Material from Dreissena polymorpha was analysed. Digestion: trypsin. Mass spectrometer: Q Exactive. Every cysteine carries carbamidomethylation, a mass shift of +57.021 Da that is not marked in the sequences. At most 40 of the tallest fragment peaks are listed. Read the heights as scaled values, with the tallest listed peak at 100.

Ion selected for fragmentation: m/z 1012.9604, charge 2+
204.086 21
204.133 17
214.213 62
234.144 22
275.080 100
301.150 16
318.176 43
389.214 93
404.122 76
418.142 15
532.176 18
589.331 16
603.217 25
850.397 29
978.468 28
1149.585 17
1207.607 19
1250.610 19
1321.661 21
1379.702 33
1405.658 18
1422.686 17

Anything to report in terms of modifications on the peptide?
Yes. Modification entry: carbamylation on K9.

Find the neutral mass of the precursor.
In daltons, 2023.906, from (m/z − 1.00728) × 2.

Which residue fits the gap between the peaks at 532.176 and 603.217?
The difference is 71.041, which corresponds to alanine (A), residue mass 71.037.

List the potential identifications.
* NCEQATATK(carb)QCTSIANGK (prob. 90%)

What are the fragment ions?
y2 = 204.133, b2 = 275.080, y3-NH3 = 301.150, y3 = 318.176, y4 = 389.214, b3 = 404.122, b4 = 532.176, y6 = 589.331, b5 = 603.217, y8 = 850.397, y9 = 978.468, y10 = 1149.585, y11 = 1250.610, y12 = 1321.661, y13-NH3 = 1405.658, y13 = 1422.686